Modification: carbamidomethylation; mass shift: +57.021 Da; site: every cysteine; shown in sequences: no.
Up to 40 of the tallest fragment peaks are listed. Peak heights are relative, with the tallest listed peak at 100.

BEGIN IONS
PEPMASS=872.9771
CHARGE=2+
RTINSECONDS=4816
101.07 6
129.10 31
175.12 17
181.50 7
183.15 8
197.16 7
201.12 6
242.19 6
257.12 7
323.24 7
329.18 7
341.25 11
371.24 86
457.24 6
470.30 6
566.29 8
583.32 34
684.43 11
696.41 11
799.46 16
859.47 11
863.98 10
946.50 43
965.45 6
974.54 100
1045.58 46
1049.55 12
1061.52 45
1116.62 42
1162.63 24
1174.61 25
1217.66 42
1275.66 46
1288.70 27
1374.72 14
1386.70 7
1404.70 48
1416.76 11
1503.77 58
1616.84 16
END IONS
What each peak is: [(101.07, "imm(Q)"), (175.12, "y1"), (201.12, "b2"), (329.18, "b3"), (457.24, "b4"), (859.47, "y9-H2O"), (974.54, "y10"), (1045.58, "y11"), (1116.62, "y12"), (1217.66, "y13"), (1288.70, "y14"), (1416.76, "y15")]
Putative IDs:
#1 SLQQATAAPASAALAAFR	90%
Modified residues: none
Chemical formula: C76H125N23O24
Calculated mass: 1743.9268 Da
Mass error: +7.4 ppm
Share of listed intensity explained: 35%
From protein: Histidine acid phosphatase superfamily protein (TGME49_204080, S8F8Z3)
Organism: Toxoplasma gondii

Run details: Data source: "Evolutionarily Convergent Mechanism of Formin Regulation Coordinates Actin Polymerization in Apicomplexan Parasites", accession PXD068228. Organism(s): Toxoplasma gondii ME49. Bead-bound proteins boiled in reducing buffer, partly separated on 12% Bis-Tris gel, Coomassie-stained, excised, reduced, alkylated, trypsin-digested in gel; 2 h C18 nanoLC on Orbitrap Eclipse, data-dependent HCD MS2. Conditions of this sample: strain: ME49; extract: in-gel tryptic digest. The peptides come from proteins digested with trypsin. The instrument in this experiment was Orbitrap Eclipse.